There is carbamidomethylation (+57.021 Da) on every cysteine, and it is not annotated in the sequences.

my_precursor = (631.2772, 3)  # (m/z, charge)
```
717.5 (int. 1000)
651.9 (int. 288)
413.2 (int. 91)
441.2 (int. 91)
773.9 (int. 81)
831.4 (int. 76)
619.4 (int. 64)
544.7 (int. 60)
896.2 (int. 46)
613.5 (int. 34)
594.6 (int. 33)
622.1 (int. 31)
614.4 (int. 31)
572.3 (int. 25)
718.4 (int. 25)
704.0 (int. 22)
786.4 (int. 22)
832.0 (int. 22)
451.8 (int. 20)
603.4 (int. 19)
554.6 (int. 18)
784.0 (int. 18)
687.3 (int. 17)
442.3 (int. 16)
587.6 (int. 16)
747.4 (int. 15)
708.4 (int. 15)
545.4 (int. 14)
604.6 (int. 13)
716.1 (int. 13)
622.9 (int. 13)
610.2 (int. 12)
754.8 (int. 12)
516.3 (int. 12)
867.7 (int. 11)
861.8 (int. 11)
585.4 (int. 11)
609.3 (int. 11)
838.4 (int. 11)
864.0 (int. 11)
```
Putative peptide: ETDIMDVWFDSGSSHR(+10) - 90%
Molecular formula: C74[13C]6H116N18[15N]4O29S
Backbone bonds with an ion: 7 of 15
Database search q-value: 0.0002
Neutral mass: 1890.810 Da
Annotation:
451.8: y8++
544.7: y9++
594.6: y10++
651.9: y11++
717.5: y12++
773.9: y13++
831.4: y14++
441.2: b4-H2O
572.3: b5-H2O
442.3: b4-H2O isotope

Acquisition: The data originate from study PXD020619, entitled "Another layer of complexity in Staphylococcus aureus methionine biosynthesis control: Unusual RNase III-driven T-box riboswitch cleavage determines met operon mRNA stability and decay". The sample material stems from Staphylococcus aureus subsp. aureus str. Newman. The peptides come from proteins digested with trypsin. Fragmentation = CID. MS2 resolution: low (0.5 m/z tolerance).